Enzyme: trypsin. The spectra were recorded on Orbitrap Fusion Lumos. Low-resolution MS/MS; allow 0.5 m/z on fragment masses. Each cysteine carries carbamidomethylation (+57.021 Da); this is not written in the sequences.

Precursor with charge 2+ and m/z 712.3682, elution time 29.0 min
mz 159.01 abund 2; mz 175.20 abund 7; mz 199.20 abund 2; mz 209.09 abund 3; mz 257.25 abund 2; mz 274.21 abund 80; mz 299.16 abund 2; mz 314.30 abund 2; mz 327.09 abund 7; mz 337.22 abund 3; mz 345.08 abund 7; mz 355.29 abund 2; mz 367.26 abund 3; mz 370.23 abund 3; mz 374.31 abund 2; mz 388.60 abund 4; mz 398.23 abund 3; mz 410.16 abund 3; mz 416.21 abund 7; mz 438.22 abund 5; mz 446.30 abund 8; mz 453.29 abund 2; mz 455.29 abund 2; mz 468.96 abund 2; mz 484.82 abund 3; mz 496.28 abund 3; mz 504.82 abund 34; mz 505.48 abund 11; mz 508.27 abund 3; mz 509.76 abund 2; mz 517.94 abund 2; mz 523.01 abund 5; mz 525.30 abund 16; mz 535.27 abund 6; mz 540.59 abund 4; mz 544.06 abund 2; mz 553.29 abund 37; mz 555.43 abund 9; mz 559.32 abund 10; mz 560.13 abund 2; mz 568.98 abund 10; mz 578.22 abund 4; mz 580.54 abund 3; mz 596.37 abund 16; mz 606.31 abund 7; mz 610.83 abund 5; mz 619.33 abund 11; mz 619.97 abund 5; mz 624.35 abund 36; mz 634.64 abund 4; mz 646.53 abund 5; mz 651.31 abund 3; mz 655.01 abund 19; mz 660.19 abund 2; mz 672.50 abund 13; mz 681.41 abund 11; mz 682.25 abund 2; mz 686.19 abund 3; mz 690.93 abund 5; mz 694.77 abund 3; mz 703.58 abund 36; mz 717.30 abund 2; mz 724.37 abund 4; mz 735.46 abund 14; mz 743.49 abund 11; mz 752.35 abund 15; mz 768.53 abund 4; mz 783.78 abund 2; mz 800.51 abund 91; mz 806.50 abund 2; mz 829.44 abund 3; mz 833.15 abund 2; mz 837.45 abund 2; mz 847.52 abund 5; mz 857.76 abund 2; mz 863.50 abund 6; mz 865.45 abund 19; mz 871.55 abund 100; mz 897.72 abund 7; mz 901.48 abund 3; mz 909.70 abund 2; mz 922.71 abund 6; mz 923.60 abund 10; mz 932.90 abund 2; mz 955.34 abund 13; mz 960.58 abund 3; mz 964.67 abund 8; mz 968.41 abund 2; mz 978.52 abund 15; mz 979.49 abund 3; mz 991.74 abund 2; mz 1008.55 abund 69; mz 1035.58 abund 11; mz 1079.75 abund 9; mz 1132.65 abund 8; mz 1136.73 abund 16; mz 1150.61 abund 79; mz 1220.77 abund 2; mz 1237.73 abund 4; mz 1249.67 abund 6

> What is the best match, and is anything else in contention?
DATGAHAGALLGDVR
Reliability: 99%
Lower-ranked matches: -

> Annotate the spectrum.
175.20	y1
257.25	y2-NH3
274.21	y2
327.09	b4-H2O
398.23	b5-H2O
416.21	b5
446.30	y4
504.82	y10++
525.30	a6
535.27	b6-H2O
553.29	b6
559.32	y5
560.13	y5 isotope
568.98	y12++
596.37	a7
606.31	b7-H2O
619.33	y13++
624.35	b7
655.01	y14++
672.50	y6
681.41	b8
682.25	b8 isotope
703.58	p-H2O++
724.37	a9
743.49	y7
752.35	b9
800.51	y8
837.45	a10
847.52	b10-H2O
865.45	b10
871.55	y9
960.58	b11-H2O
978.52	b11
979.49	b11 isotope
1008.55	y10
1035.58	b12
1079.75	y11
1132.65	b13-H2O
1136.73	y12
1150.61	b13
1220.77	y13-NH3
1237.73	y13
1249.67	b14

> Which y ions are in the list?
y1, y2, y4, y5, y6, y7, y8, y9, y10, y11, y12, y13 and y14.

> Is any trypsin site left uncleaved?
None.

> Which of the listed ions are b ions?
b5, b6, b7, b8, b9, b10, b11, b12, b13 and b14.